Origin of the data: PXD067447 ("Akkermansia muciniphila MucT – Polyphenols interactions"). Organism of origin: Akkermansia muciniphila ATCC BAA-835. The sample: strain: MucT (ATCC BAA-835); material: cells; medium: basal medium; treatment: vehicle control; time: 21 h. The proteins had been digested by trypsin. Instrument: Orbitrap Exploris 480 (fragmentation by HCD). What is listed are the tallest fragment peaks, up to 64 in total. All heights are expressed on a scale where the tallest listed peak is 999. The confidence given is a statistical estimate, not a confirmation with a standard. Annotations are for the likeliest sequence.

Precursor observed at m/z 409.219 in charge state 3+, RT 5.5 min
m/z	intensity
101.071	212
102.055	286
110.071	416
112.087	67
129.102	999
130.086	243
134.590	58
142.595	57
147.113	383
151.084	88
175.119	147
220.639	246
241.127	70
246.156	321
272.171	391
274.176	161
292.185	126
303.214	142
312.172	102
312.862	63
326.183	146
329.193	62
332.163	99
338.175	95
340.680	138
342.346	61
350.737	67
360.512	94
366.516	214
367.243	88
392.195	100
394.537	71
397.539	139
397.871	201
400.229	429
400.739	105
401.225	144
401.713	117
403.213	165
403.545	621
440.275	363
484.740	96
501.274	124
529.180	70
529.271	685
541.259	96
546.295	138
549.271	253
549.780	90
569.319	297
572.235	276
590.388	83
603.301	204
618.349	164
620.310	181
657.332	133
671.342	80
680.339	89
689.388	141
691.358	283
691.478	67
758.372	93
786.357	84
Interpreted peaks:
147.113  y1 +K
303.214  y2 +R
440.275  y3 +H
220.639  y3²⁺
569.319  y4 +E
484.740  y8²⁺
329.193  b3 +TRA
400.229  b4 +A
529.271  b5 +E
657.332  b6 +Q
129.102  y1-H2O
130.086  y1-NH3
680.339  y5-NH3
340.680  y5-NH3²⁺
241.127  b2-NH3
312.172  b3-NH3
501.274  a5
403.213  precursor-H2O³⁺
403.545  precursor-NH3³⁺
101.071  imm. Q
102.055  imm. E
110.071  imm. H
112.087  imm. R-NH3
Call: TRAAEQEHRK
Probability correct: 99%
Mods: none | Molecular formula: C49H84N20O17 | Theoretical neutral mass: 1224.6323 Da | Explained intensity: 54% | Bonds covered: 8 of 9 | Source protein: Uncharacterized protein (Amuc_1985, B2UNT0) | Residues: 832-841 | Protein's organism: Akkermansia muciniphila | Order not fixed by the main ion series: T1-R2